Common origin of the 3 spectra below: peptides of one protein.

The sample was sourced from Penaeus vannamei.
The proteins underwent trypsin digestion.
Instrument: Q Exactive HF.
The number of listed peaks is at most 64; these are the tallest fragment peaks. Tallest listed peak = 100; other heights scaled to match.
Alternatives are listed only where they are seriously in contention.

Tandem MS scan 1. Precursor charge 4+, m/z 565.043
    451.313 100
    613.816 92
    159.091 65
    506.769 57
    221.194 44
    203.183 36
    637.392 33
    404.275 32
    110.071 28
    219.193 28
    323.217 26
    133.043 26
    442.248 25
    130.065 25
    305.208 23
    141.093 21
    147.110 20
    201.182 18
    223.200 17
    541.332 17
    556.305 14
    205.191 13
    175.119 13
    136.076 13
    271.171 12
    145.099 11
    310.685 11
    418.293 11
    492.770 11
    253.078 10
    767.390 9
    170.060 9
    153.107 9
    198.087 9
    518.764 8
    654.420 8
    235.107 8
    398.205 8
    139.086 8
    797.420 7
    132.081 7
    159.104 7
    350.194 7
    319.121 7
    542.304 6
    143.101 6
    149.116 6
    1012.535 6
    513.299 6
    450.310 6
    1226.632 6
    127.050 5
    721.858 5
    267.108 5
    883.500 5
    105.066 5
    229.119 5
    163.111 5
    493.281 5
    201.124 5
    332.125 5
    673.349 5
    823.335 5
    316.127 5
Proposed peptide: (+304.21)-VHLGGDEVDFSC(+57.02)WK(+304.21) [very strong]
Peak identities:
| m/z | ion |
|---|---|
| 110.071 | imm H |
| 133.043 | imm C(cam) |
| 159.091 | imm W |
| 201.124 | internal EV-CO |
| 229.119 | internal EV |
| 235.107 | internal FS |
| 271.171 | b2 2+ |
| 310.685 | y2-NH3 2+ |
| 404.275 | b1 |
| 442.248 | b6 2+ |
| 451.313 | y1 |
| 506.769 | b7 2+ |
| 541.332 | b2 |
| 556.305 | b8 2+ |
| 613.816 | b9 2+ |
| 637.392 | y2 |
| 654.420 | b3 |
| 721.858 | b11-H2O 2+ |
| 797.420 | y3 |
| 883.500 | b6 |
| 1012.535 | b7 |
| 1226.632 | b9 |

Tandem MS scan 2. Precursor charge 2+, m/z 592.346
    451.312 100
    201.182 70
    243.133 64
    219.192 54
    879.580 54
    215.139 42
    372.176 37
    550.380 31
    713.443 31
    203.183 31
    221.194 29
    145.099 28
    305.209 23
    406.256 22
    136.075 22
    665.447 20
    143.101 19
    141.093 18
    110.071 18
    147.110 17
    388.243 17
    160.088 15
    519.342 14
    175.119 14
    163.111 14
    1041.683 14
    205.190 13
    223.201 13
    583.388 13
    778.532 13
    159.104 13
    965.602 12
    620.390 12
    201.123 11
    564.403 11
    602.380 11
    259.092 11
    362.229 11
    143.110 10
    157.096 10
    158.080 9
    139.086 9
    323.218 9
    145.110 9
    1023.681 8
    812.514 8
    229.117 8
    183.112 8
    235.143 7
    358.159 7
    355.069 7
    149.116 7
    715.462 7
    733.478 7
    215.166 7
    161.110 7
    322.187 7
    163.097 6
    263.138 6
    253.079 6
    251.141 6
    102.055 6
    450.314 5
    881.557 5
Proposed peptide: LEEVYVK(+304.21) [strong]
Peak identities:
| m/z | ion |
|---|---|
| 102.055 | imm E |
| 136.075 | imm Y |
| 215.139 | a2 |
| 243.133 | b2 |
| 305.209 | tag ion |
| 358.159 | internal EEV |
| 372.176 | b3 |
| 451.312 | y1 |
| 550.380 | y2 |
| 713.443 | y3 |
| 812.514 | y4 |

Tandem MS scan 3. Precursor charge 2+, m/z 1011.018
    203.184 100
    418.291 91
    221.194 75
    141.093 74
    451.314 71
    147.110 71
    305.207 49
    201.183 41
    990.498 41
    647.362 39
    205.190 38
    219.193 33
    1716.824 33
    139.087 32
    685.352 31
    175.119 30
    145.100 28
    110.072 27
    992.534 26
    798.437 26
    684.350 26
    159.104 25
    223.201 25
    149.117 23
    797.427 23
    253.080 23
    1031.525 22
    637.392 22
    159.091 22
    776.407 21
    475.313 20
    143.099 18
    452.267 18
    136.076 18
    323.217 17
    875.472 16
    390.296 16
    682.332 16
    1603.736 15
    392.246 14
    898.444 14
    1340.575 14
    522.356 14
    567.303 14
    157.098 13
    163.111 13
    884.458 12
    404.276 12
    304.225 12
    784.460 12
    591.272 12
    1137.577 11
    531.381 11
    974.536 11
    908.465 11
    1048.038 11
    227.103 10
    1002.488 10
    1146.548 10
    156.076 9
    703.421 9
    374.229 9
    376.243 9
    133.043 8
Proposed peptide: (+304.21)-LGGDEVDFSC(+57.02)WK(+304.21) [very strong]
Peak identities:
| m/z | ion |
|---|---|
| 133.043 | imm C(cam) |
| 159.091 | imm W |
| 390.296 | a1 |
| 418.291 | b1 |
| 451.314 | y1 |
| 475.313 | b2 |
| 637.392 | y2 |
| 647.362 | b4 |
| 776.407 | b5 |
| 797.427 | y3 |
| 875.472 | b6 |
| 884.458 | y4 |
| 990.498 | b7 |
| 1002.488 | p-NH3 2+ |
| 1031.525 | y5 |
| 1137.577 | b8 |
| 1146.548 | y6 |
| 1603.736 | y11 |

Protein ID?
beta-N-acetylhexosaminidase (C7M84_017251, A0A423SKW6).

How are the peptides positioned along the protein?
VHLGGDEVDFSCWK (314-327), LGGDEVDFSCWK (316-327), LEEVYVK (348-354).

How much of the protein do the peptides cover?
Together they cover 21 out of 472 residues (4%).